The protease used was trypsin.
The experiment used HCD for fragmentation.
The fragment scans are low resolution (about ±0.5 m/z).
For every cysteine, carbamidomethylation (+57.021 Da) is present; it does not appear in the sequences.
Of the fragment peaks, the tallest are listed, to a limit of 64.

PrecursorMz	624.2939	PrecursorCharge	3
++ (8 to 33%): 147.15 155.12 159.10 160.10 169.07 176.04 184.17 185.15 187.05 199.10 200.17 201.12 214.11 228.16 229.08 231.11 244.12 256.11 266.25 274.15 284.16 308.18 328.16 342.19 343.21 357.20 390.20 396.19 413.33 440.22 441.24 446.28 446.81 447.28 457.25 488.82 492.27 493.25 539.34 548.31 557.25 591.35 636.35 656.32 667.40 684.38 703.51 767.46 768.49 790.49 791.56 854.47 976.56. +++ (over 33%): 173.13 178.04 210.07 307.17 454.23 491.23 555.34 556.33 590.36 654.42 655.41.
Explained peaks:
mz,ion
147.15,y1
307.17,y2
454.23,y3
555.34,y4
654.42,y5
767.46,y6
854.47,y7
214.11,b2
328.16,b3
441.24,b4
684.38,b6
636.35,y5-H2O
539.34,b5-NH3
413.33,a4
655.41,y5 iso1
Best hit: VNNLDQFGESIVTM(ox)CK
Match confidence: very strong
Competing matches: none
Modifications: oxidation on M14
Monoisotopic mass: 1869.8601 Da
Share of listed intensity explained: 33%
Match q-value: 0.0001
Precursor neutral mass: 1869.860 Da
Order not fixed by the main ion series: V1-N2, D5-Q6, F7-E9